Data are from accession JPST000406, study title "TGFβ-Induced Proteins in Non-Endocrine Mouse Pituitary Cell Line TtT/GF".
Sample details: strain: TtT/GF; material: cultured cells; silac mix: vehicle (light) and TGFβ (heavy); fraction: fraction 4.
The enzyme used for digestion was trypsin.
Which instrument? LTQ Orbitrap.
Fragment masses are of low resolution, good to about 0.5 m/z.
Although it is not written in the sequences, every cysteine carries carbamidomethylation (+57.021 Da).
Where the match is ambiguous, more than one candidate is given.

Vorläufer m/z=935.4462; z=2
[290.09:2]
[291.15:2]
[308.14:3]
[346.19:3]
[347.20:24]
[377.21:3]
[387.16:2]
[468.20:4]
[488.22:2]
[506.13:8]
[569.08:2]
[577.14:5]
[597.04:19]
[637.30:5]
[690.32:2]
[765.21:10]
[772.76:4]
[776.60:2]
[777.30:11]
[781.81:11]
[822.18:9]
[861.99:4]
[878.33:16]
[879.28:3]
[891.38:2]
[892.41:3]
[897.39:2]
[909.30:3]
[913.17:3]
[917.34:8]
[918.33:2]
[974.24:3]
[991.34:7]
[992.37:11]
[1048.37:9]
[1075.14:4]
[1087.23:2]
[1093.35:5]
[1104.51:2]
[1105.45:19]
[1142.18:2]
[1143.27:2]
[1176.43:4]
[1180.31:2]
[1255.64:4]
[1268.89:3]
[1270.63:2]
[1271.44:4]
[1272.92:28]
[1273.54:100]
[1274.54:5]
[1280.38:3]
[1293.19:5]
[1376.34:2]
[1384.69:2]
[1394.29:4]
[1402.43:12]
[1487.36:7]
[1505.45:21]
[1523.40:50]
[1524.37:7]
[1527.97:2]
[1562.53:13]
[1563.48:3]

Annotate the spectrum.
347.20 -> y(3) +PPK(+6), 577.14 -> y(5) +TE, 690.32 -> y(6) +L, 777.30 -> y(7) +S, 878.33 -> y(8) +T, 991.34 -> y(9) +L, 1048.37 -> y(10) +G, 1105.45 -> y(11) +G, 1176.43 -> y(12) +A, 1273.54 -> y(13) +P, 637.30 -> y(13)++, 1402.43 -> y(14) +E, 1562.53 -> y(15) +C, 781.81 -> y(15)++, 308.14 -> b(2) +FC, 597.04 -> b(4) +CE, 765.21 -> b(6) +PA, 822.18 -> b(7) +G, 992.37 -> b(9) +GL, 1093.35 -> b(10) +T, 1180.31 -> b(11) +S, 1394.29 -> b(13) +LT, 1523.40 -> b(14) +E, 1255.64 -> y(13)-H2O, 1384.69 -> y(14)-H2O, 290.09 -> b(2)-H2O, 974.24 -> b(9)-H2O, 1075.14 -> b(10)-H2O, 1376.34 -> b(13)-H2O, 1505.45 -> b(14)-H2O, 569.08 -> a(4), 1274.54 -> y(13) iso1, 1524.37 -> b(14) iso1, 1563.48 -> y(15) iso1

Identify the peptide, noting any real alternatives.
FCCEPAGGLTSLTEPPK(+6)
Posterior probability: 99%
Also possible: none in contention

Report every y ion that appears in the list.
y3, y5, y6, y7, y8, y9, y10, y11, y12, y13, y14 and y15.

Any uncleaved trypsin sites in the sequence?
No site was missed.

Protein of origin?
NADH dehydrogenase [ubiquinone] flavoprotein 2, mitochondrial (Ndufv2, Q9D6J6), residues 222 to 238.

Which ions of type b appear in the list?
b2, b4, b6, b7, b9, b10, b11, b13 and b14.